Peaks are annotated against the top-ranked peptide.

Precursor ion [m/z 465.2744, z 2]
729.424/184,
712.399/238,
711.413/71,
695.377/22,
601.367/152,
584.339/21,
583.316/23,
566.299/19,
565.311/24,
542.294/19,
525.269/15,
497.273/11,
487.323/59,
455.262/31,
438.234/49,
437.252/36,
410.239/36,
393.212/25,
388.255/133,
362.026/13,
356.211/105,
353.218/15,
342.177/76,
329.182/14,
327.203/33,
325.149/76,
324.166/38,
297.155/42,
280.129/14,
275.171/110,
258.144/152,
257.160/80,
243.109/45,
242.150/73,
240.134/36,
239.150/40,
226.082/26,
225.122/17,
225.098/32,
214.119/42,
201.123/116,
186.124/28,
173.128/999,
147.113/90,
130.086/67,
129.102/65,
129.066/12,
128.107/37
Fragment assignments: 129.102 (y1-18), 130.086 (y1-17), 147.113 (y1), 173.128 (a2), 186.124 (int NV-28), 201.123 (b2), 214.119 (int NV), 242.150 (int LQ), 243.109 (int QN), 257.160 (y2-18), 258.144 (y2-17), 275.171 (y2), 327.203 (int NVI), 329.182 (b3), 342.177 (int QNV), 388.255 (y3), 455.262 (int LQNV), 487.323 (y4), 525.269 (b5-17), 542.294 (b5), 584.339 (y5-17), 601.367 (y5), 712.399 (y6-17), 729.424 (y6)
Peptide candidates:
- SLQNVIQK (0.99)
PTMs: none | Formula: C40H72N12O13 | Calculated mass: 928.5342 Da | Intensity explained: 78% | Bond coverage: 6 of 7

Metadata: The sample was taken from Homo sapiens. Fragmentation was done with HCD.